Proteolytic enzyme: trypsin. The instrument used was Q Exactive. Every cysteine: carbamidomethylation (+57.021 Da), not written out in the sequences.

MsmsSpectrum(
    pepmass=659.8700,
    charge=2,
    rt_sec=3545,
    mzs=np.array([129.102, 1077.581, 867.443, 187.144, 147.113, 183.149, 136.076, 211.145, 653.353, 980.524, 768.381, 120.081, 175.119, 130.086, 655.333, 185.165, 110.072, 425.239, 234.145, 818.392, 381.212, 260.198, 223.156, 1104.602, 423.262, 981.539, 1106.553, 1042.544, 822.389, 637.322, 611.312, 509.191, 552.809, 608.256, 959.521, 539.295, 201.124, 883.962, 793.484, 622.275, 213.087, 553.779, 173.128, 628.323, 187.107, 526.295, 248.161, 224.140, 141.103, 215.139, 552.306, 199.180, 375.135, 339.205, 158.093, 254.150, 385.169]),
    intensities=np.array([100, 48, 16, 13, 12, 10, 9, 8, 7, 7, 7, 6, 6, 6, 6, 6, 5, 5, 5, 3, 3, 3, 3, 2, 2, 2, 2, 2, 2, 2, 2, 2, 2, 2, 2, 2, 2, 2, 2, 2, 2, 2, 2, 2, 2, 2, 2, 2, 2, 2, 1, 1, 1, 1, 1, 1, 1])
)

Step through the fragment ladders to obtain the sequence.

Precursor neutral mass is 1317.725 Da (m/z 659.8700, charge state 2+).

y ladder, read from the C-terminal end, beginning with water plus a proton (19.018):
y1 147.113: +128.095 = K
y2 260.198: +113.085 = L/I
y3 423.262: +163.064 = Y
y4 552.306: +129.044 = E
y5 653.353: +101.047 = T
y6 768.381: +115.028 = D
y7 867.443: +99.062 = V
y8 980.524: +113.081 = L/I
y9 1077.581: +97.057 = P
Delta (MH+ - last y): 241.15 = a mass that would fit L/I + Q

Putting the steps together: (241.15 Da)PLVDTEYLK. This is not a full sequence. L stands for leucine or isoleucine, which have the same mass.

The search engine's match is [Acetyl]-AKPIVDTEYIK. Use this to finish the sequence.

The gap of 241.15 is [Acetyl]-AK, calculated 241.143.
The peptide's calculated mass is 1317.718 Da.

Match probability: 90%
Assigned peaks:
129.102	y1-H2O
130.086	y1-NH3
136.076	immonium Y
147.113	y1
224.140	b2-H2O
260.198	y2
339.205	b3
423.262	y3
425.239	int PIVD
509.191	int DTEY
539.295	y9^2
552.306	y4
653.353	y5
655.333	int PIVDTE
768.381	y6
867.443	y7
980.524	y8
1077.581	y9